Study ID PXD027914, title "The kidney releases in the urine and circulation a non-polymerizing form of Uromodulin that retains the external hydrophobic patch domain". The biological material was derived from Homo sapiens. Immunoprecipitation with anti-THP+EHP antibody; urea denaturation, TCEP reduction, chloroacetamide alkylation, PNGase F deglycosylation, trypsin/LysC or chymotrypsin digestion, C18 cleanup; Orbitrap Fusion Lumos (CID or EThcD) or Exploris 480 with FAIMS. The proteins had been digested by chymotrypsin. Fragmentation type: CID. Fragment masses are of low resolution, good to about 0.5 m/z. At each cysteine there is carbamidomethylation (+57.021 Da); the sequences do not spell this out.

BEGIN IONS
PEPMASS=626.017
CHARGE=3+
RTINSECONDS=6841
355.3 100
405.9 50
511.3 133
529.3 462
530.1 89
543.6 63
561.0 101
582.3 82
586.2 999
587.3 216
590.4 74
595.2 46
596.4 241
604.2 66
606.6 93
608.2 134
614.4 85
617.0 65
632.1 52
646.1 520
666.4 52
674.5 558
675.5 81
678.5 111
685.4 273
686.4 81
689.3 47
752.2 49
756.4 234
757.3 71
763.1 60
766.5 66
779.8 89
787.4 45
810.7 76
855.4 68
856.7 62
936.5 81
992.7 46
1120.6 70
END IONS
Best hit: KLLPNLNDIVAVGPEHF
ID confidence: strong, 90%
Also possible: nothing close
Mods: none
Theoretical neutral mass: 1875.0254 Da
Explained intensity: 74%
Backbone bonds with an ion: 7 of 16
From protein: Serum paraoxonase/arylesterase 1 (PON1, P27169)
Residues: 162-178
Organism: Homo sapiens
Specificity: one end was not made by the enzyme
Residues whose order the peaks leave open: K1-L3, P4-I9, P14-E15, H16-F17
Peak assignments:
b3: 355.3
b9 2+ or y4-H2O: 511.3
y4: 529.3
y4 isotope: 530.1
b10 2+: 561.0
y5: 586.2
y5 isotope: 587.3
y11-H2O 2+: 590.4
b11 2+: 596.4
b12 2+: 646.1
b13 2+: 674.5
y6: 685.4
y6 isotope: 686.4
y7: 756.4
y7 isotope: 757.3
b15 2+: 787.4
y8: 855.4
b10: 1120.6